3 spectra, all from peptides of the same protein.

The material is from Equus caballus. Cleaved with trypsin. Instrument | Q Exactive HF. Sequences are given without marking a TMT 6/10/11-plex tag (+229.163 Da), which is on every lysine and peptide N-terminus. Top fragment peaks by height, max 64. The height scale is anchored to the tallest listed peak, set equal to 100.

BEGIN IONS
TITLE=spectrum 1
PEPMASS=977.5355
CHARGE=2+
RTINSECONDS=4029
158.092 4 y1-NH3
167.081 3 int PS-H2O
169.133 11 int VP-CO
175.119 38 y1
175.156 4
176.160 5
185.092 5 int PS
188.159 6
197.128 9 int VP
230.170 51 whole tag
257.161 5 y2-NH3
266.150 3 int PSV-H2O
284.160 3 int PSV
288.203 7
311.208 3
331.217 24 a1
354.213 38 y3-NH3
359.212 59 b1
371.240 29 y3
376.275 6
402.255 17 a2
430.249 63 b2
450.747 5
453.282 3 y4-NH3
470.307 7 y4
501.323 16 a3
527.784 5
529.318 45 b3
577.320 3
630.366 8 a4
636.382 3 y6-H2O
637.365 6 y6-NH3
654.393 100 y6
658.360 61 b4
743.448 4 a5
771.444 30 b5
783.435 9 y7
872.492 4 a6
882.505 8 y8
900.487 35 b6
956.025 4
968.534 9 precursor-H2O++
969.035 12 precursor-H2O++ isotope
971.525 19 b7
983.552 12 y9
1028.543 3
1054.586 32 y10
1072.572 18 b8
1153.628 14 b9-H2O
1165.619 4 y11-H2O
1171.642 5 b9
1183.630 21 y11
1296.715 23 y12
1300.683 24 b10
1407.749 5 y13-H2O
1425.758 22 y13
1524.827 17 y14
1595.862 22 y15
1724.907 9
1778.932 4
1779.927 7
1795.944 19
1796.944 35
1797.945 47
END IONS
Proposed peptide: EAVELEATVEPSVPVR 0.99

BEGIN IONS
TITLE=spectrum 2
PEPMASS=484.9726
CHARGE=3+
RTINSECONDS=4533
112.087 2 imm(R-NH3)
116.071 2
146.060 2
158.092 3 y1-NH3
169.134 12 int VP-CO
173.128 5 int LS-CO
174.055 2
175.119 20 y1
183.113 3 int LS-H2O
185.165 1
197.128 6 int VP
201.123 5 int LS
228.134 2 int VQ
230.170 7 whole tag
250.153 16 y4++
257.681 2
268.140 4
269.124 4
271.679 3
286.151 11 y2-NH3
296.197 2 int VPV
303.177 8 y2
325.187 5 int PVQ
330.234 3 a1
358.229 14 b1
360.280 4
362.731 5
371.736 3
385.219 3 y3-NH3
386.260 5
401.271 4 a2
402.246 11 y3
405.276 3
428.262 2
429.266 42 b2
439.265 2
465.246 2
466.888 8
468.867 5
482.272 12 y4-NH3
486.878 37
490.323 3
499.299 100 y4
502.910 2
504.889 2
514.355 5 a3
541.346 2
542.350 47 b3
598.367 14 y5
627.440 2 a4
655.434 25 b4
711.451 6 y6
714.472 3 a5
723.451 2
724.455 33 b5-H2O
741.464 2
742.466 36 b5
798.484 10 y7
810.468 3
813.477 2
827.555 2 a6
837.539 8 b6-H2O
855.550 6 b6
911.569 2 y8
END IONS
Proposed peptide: QALLSLVPVQR 0.99

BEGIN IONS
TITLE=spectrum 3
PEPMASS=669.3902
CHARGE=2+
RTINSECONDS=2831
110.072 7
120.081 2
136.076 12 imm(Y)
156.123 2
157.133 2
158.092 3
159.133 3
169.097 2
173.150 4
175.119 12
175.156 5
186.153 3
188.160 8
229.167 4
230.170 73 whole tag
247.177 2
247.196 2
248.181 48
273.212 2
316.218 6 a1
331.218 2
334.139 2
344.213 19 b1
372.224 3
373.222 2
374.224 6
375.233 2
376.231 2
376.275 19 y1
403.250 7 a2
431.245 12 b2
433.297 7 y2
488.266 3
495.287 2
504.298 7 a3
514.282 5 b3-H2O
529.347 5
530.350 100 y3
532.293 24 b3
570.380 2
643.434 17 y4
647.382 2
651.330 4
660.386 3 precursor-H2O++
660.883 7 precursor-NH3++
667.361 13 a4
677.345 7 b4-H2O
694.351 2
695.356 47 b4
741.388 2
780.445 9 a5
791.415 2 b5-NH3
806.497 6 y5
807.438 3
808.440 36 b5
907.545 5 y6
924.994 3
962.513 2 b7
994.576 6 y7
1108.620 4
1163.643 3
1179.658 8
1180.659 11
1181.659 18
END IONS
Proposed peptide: NSTYLPGK 0.99

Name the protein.
Anion exchange protein (SLC4A1, Q2Z1P9).

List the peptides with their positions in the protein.
EAVELEATVEPSVPVR (265-280), QALLSLVPVQR (347-357), NSTYLPGK (616-623).

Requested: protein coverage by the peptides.
Covered: 35 of 934 residues = 4%.